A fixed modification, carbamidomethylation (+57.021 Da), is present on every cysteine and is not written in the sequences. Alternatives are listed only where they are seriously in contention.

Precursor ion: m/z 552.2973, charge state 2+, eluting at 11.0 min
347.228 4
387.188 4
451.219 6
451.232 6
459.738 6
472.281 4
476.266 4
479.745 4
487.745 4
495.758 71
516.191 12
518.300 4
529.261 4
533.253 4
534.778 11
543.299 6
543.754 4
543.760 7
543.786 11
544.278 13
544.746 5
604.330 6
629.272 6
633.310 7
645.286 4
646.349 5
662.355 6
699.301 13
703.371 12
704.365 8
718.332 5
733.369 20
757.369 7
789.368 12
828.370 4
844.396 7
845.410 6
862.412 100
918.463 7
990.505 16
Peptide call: IKEEQEISK, very strong
Mass error: -6.3 ppm
Bond coverage: 6 of 8
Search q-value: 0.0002
Marked peaks: 347.228: y3, 387.188: KEE internal, 476.266: y4, 495.758: y8++, 516.191: EEQE internal, 543.786: parent-NH3++, 604.330: y5, 733.369: y6, 757.369: b6, 844.396: y7-H2O, 862.412: y7, 990.505: y8

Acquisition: Sample: Flavobacterium sp. F52. Recorded for this sample: strain: DSM2064 (UW101); material: whole cells; medium: minimal A medium with xyloglucan. Protein cleavage by trypsin. Source instrument: Orbitrap Fusion.